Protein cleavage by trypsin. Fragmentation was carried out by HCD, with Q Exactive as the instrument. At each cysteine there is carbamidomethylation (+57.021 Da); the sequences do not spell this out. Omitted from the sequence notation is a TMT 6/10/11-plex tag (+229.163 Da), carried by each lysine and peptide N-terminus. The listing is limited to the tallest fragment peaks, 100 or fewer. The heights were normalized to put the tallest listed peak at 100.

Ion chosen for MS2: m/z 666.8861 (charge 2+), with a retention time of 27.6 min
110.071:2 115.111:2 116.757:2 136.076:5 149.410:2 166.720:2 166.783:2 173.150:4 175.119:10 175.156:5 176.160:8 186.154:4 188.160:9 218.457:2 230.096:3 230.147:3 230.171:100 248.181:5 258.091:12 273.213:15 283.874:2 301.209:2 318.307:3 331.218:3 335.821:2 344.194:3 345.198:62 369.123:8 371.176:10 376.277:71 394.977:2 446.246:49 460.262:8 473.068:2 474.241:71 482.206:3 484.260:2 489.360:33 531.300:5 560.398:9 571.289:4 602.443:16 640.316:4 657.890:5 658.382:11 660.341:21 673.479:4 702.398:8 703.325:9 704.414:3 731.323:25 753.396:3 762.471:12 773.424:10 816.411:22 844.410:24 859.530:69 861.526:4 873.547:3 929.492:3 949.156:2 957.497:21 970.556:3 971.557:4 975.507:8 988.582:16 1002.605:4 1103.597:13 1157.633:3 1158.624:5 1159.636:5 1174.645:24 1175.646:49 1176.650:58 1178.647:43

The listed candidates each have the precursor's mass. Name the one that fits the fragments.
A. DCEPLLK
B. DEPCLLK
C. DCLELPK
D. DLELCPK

Which one? B, DEPCLLK.

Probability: 99%
Ions assigned: [(230.096, "int(PC-CO)"), (230.171, "whole tag"), (258.091, "int(PC)"), (345.198, "b1"), (371.176, "int(PCL)"), (376.277, "y1"), (446.246, "a2"), (474.241, "b2"), (484.260, "int(PCLL)"), (489.360, "y2"), (571.289, "b3"), (602.443, "y3"), (703.325, "a4"), (731.323, "b4"), (762.471, "y4"), (816.411, "a5"), (844.410, "b5"), (859.530, "y5"), (929.492, "a6"), (957.497, "b6"), (970.556, "y6-H2O"), (971.557, "y6-NH3"), (988.582, "y6")]
Another precursor seems to contribute: TEAEIALK (2+, m/z 666.91): b2 460.262, b3 531.300, y3 560.398, b4 660.341, y4 673.479, b5 773.424, y7 1002.605